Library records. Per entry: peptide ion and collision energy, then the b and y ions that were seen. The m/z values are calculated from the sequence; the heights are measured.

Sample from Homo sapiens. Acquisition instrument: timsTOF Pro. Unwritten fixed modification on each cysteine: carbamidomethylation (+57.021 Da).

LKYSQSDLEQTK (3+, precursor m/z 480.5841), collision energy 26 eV
#1 (242.186, 0.627) [b2]
#2 (248.160, 0.387) [y2]
#3 (376.219, 0.901) [y3]
#4 (405.250, 0.958) [b3]
#5 (410.706, 0.768) [y7(2+)]
#6 (505.262, 1.000) [y4]
#7 (618.346, 0.979) [y5]
#8 (620.340, 0.578) [b5]
#9 (663.830, 0.338) [y11(2+)]
#10 (707.372, 0.563) [b6]
#11 (733.373, 0.578) [y6]
#12 (820.405, 0.972) [y7]
#13 (822.399, 0.521) [b7]
#14 (935.483, 0.225) [b8]
#15 (1035.495, 0.366) [y9]

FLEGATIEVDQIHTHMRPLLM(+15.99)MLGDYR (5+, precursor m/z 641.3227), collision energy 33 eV
#1 (261.160, 0.583) [b2]
#2 (338.182, 0.991) [y2]
#3 (510.231, 0.296) [y4]
#4 (518.261, 0.454) [b5]
#5 (619.309, 0.722) [b6]
#6 (754.355, 1.000) [y6]
#7 (756.380, 0.944) [y12(2+)]
#8 (875.433, 0.315) [y14(2+)]
#9 (1122.048, 0.713) [y18(2+)]

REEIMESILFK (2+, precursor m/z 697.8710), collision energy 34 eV
#1 (286.151, 0.521) [b2]
#2 (294.181, 1.000) [y2]
#3 (407.265, 0.406) [y3]
#4 (415.194, 0.438) [b3]
#5 (528.278, 0.457) [b4]
#6 (607.381, 0.279) [y5]
#7 (659.318, 0.484) [b5]
#8 (788.361, 0.621) [b6]
#9 (867.464, 0.425) [y7]
#10 (875.393, 0.301) [b7]
#11 (980.549, 0.260) [y8]
#12 (988.477, 0.338) [b8]
#13 (1101.561, 0.580) [b9]
#14 (1248.629, 0.050) [b10]

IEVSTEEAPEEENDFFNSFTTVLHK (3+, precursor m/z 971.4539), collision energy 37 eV
#1 (243.134, 0.256) [b2]
#2 (284.172, 0.353) [y2]
#3 (342.202, 0.140) [b3]
#4 (397.256, 0.306) [y3]
#5 (423.248, 0.178) [y7(2+)]
#6 (429.234, 0.136) [b4]
#7 (496.324, 0.298) [y4]
#8 (530.282, 0.298) [b5]
#9 (597.372, 0.205) [y5]
#10 (659.325, 0.221) [b6]
#11 (670.854, 0.380) [y11(2+)]
#12 (698.420, 0.233) [y6]
#13 (728.367, 0.376) [y12(2+)]
#14 (788.367, 0.248) [b7]
#15 (845.488, 0.205) [y7]
#16 (859.404, 0.481) [b8]
#17 (956.457, 0.283) [b9]
#18 (1027.479, 1.000) [y17(2+)]
#19 (1046.563, 0.081) [y9]
#20 (1062.997, 0.298) [y18(2+)]
#21 (1127.519, 0.430) [y19(2+)]
#22 (1192.040, 0.229) [y20(2+)]
#23 (1242.564, 0.240) [y21(2+)]
#24 (1286.080, 0.364) [y22(2+)]
#25 (1335.614, 0.287) [y23(2+)]
#26 (1400.135, 0.302) [y24(2+)]
#27 (1569.770, 0.035) [y13]

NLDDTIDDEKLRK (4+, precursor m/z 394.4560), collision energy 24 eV
#1 (272.700, 0.549) [y4(2+)]
#2 (303.214, 0.549) [y2]
#3 (394.735, 0.838) [y6(2+)]
#4 (416.298, 0.605) [y3]
#5 (452.248, 1.000) [y7(2+)]
#6 (508.790, 0.732) [y8(2+)]
#7 (544.393, 0.486) [y4]
#8 (559.236, 0.239) [b5]
#9 (559.314, 0.711) [y9(2+)]
#10 (673.436, 0.239) [y5]
#11 (788.462, 0.289) [y6]
#12 (903.489, 0.373) [y7]

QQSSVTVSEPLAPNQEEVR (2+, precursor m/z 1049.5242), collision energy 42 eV
#1 (530.257, 1.000) [b5]
#2 (774.374, 0.541) [y6]
#3 (871.427, 0.658) [y7]
#4 (942.464, 0.910) [y8]
#5 (1227.622, 0.279) [b12]
#6 (1368.675, 0.279) [y12]

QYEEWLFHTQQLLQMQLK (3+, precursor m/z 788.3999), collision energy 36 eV
#1 (260.197, 0.368) [y2]
#2 (292.129, 0.460) [b2]
#3 (388.255, 0.512) [y3]
#4 (421.172, 0.391) [b3]
#5 (519.296, 0.431) [y4]
#6 (567.256, 0.529) [b8(2+)]
#7 (647.354, 0.655) [y5]
#8 (684.377, 0.689) [y11(2+)]
#9 (736.294, 0.236) [b5]
#10 (760.439, 0.287) [y6]
#11 (814.453, 0.701) [y13(2+)]
#12 (849.378, 0.356) [b6]
#13 (873.523, 0.443) [y7]
#14 (907.493, 0.575) [y14(2+)]
#15 (972.014, 1.000) [y15(2+)]
#16 (1001.581, 0.419) [y8]
#17 (1036.535, 0.540) [y16(2+)]
#18 (1118.067, 0.500) [y17(2+)]
#19 (1129.640, 0.368) [y9]
#20 (1230.688, 0.063) [y10]
#21 (1367.746, 0.454) [y11]

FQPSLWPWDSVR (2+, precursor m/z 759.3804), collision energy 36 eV
#1 (274.187, 0.396) [y2]
#2 (276.134, 0.300) [b2]
#3 (361.219, 0.300) [y3]
#4 (476.246, 0.521) [y4]
#5 (573.303, 0.308) [b5]
#6 (662.326, 0.196) [y5]
#7 (759.378, 1.000) [y6]
#8 (759.382, 0.875) [b6]
#9 (945.458, 0.321) [y7]
#10 (1058.542, 0.179) [y8]
#11 (1145.574, 0.250) [y9]
#12 (1242.627, 0.142) [y10]